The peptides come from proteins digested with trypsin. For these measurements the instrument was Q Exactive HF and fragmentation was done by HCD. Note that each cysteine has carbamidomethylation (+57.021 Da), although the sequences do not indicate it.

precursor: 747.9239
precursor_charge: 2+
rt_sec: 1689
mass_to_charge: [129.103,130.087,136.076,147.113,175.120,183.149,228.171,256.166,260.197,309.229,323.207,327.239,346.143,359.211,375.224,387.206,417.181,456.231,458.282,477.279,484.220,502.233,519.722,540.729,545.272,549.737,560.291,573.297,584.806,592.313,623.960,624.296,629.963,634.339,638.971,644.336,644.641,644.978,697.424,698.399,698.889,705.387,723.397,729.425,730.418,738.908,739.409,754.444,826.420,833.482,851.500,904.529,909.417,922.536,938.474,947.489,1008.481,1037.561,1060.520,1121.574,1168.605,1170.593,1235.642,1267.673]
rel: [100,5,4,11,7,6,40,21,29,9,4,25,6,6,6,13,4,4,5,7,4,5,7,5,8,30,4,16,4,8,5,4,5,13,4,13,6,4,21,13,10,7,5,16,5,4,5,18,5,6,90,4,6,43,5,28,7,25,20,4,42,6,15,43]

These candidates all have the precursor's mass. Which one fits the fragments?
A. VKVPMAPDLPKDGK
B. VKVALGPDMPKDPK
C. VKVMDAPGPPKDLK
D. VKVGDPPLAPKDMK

It is C, VKVMDAPGPPKDLK.

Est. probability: 0.99
Identified fragments:
129.103 y1-H2O
130.087 y1-NH3
147.113 y1
228.171 b2
260.197 y2
309.229 b3-H2O
323.207 int PPK
327.239 b3
346.143 int VMD
359.211 int KVM
375.224 y3
417.181 int VMDA
458.282 b4
584.806 y11 2+
592.313 int PGPPKD
634.339 y12 2+
697.424 y6
739.409 p-NH3 2+
754.444 y7
833.482 y8-H2O
851.500 y8
904.529 y9-H2O
922.536 y9
1037.561 y10
1168.605 y11
1235.642 b12
1267.673 y12